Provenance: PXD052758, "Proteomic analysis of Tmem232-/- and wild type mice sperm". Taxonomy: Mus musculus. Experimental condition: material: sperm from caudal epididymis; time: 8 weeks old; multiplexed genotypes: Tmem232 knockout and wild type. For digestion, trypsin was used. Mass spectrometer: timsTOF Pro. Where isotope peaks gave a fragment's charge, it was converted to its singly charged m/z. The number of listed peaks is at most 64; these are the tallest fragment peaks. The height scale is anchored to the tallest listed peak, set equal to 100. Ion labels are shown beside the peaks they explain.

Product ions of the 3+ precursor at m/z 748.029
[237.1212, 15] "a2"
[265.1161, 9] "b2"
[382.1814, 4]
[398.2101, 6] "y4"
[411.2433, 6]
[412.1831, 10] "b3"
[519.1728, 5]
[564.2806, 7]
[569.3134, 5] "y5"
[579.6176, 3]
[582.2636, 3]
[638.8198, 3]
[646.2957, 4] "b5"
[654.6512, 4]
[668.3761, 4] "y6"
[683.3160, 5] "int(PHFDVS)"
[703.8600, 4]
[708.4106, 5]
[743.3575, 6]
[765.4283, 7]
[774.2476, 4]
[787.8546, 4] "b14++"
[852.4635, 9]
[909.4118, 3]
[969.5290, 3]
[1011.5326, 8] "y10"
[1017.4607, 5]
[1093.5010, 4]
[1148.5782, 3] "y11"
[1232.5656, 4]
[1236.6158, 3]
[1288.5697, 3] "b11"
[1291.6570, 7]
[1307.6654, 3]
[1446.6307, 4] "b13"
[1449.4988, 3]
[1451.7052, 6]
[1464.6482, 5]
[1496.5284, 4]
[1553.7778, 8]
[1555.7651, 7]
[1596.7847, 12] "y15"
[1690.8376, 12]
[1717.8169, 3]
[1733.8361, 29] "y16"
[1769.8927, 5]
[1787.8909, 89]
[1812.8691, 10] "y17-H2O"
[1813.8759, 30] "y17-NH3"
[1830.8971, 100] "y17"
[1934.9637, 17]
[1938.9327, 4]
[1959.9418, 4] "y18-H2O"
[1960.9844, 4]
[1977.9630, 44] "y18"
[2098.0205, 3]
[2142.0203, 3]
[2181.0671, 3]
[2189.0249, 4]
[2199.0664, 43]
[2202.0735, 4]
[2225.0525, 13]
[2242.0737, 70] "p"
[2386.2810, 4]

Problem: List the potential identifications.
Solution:
1. TYFPHFDVSHGSAQVK[Carbamyl]GHGK | good, 90%

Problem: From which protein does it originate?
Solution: Hemoglobin subunit alpha (Hba, P01942), residues 42 to 61; number of other genes with the same peptide: 7.

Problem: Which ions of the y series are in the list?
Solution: y4, y5, y6, y10, y11, y15, y16, y17 and y18.

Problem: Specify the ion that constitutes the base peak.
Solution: m/z 1830.8971 represents y17, namely the last 17 residues (PHFDVSHGSAQVKGHGK), charge 1+.

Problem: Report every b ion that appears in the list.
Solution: b2, b3, b5, b11, b13 and b14.